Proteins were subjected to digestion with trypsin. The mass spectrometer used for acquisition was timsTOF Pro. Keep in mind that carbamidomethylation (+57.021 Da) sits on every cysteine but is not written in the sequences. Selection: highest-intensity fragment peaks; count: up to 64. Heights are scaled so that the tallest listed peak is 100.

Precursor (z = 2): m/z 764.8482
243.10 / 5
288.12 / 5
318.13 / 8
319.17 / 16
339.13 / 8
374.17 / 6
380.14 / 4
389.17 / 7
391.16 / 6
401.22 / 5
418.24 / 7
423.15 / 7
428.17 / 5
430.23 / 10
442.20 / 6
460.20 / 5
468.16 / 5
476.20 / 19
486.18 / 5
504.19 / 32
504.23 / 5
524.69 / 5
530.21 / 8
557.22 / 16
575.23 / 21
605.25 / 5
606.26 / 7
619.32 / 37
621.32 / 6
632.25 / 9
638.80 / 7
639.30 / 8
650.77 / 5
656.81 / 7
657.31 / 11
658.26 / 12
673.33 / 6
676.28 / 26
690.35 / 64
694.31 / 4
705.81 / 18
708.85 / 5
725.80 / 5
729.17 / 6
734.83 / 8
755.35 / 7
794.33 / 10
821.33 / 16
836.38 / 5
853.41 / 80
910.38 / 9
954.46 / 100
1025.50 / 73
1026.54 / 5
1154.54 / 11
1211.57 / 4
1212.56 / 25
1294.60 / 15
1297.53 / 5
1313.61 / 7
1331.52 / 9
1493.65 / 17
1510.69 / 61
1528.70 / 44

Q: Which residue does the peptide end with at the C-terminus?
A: That is arginine (R).

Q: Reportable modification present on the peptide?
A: No, none to report.

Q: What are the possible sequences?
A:
1. TDTGEATYANSVSGR 0.99

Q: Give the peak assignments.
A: 288.12 is int. TGE; 318.13 is b3; 319.17 is y3; 418.24 is y4; 476.20 is a5; 486.18 is b5-H2O; 504.19 is b5; 557.22 is b6-H2O; 575.23 is b6; 619.32 is y6; 656.81 is y13++; 657.31 is y13++ iso1; 658.26 is b7-H2O; 673.33 is y7-NH3; 676.28 is b7; 690.35 is y7; 705.81 is y14-NH3++; 821.33 is b8-H2O; 836.38 is y8-NH3; 853.41 is y8; 910.38 is b9; 954.46 is y9; 1025.50 is y10; 1154.54 is y11; 1211.57 is y12; 1294.60 is y13-H2O